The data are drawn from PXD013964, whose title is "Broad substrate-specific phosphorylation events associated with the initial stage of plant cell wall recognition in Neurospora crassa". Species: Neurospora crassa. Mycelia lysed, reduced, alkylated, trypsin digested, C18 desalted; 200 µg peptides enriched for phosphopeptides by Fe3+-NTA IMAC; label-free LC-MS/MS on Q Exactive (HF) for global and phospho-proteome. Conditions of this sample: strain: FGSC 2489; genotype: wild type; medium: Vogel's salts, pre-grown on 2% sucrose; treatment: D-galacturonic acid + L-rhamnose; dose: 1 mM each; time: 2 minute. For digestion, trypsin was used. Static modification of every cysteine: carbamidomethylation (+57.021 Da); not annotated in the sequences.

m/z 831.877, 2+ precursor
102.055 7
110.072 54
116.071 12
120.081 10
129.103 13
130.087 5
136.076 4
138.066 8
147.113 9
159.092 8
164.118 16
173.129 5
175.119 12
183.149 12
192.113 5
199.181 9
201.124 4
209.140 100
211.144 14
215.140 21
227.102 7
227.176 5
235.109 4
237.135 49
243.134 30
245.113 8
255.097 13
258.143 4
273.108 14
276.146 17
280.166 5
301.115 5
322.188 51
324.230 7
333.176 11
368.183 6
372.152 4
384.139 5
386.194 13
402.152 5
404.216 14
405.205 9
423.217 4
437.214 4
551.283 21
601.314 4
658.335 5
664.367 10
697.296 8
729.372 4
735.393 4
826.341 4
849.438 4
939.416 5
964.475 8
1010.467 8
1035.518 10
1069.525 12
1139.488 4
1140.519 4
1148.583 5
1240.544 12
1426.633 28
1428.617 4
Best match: HVWTEALEMEDFR - good, 90%
Elemental formula: C74H107N19O23S; Share of listed intensity explained: 54%; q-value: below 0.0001; Taxon: Neurospora crassa; Residues whose order the peaks leave open: H1-V2, T4-E5, M9-E10
Identified fragments:
y1 +R: 175.119
y2 +F: 322.188
y3 +D: 437.214
y5 +ME: 697.296
y6 +E: 826.341
y7 +L: 939.416
y8 +A: 1010.467
y10 +TE: 1240.544
y11 +W: 1426.633
b2 +HV: 237.135
b3 +W: 423.217
b3-H2O: 405.205
a2: 209.140
internal-LE-CO: 215.140
internal-LE: 243.134
immonium E: 102.055
immonium H: 110.072
immonium F: 120.081
immonium W: 159.092